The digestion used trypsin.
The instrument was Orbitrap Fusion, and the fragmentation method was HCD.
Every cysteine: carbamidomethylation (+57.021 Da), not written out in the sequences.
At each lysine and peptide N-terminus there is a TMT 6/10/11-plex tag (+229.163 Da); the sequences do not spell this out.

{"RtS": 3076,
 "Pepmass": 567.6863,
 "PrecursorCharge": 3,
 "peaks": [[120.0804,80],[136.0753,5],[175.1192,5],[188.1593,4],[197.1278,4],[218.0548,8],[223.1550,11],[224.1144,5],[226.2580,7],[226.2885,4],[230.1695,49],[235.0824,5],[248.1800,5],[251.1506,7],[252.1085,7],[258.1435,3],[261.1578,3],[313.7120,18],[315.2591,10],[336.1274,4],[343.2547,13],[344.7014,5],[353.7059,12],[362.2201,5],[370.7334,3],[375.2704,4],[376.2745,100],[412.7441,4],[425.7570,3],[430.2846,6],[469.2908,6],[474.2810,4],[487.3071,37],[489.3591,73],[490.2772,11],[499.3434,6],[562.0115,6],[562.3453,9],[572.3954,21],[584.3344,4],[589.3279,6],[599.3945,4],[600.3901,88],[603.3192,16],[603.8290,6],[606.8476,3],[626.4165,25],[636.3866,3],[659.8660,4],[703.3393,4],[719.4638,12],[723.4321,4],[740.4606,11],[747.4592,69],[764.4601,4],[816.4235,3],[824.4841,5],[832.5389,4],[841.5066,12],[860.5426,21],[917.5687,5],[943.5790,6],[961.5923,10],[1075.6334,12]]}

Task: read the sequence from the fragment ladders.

Since the precursor at m/z 567.6863 has charge 3+, its neutral mass is 1700.037 Da.

Starting from water plus a proton (19.018), the y series reads from the C-terminus:
y1 376.2745: +357.2567 = K(+229.16)
y2 489.3591: +113.0846 = L/I
y3 626.4165: +137.0574 = H
y4 740.4606: +114.0441 = N
y5 841.5066: +101.0460 = T
Remaining mass between the last y ion and MH+: 859.54 = a gap that this step does not resolve

b series, read from the N-terminus, starting from a proton (1.007):
b1 343.2547: +342.2474 = L/I with the terminal +229.16
b2 430.2846: +87.0299 = S
b3 487.3071: +57.0225 = G
b4 600.3901: +113.0830 = L/I
b5 747.4592: +147.0691 = F
b6 860.5426: +113.0834 = L/I
b7 961.5923: +101.0497 = T
b8 1075.6334: +114.0411 = N
Step from the last b ion to MH+ less water: 607.40 = a gap that this step does not resolve

matched_peptide = ISGIFLTNHIK; calculated_mass = 1700.039 Da. The masses do not tell L from I, so that choice is not read from the ladders.

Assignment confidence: confident, 99%
Peak identities: 376.2745 y1, 600.3901 b4, 120.0804 imm(F), 489.3591 y2, 747.4592 b5, 230.1695 whole tag, 487.3071 b3, 626.4165 y3, 860.5426 b6, 572.3954 a4, 313.7120 y3++, 343.2547 b1, 1075.6334 b8, 841.5066 y5, 719.4638 a5, 740.4606 y4, 223.1550 int HI-CO, 961.5923 b7, 315.2591 a1, 562.3453 prec-NH3+++ iso1, 251.1506 int HI, 252.1085 int NH, 562.0115 prec-NH3+++, 430.2846 b2, 943.5790 b7-H2O, 824.4841 y5-NH3, 362.2201 y4-NH3++, 224.1144 int NH-CO, 412.7441 y5-NH3++, 723.4321 y4-NH3, 261.1578 int IF, 258.1435 int SGI, 606.8476 b9++, 636.3866 y9++, 370.7334 y4++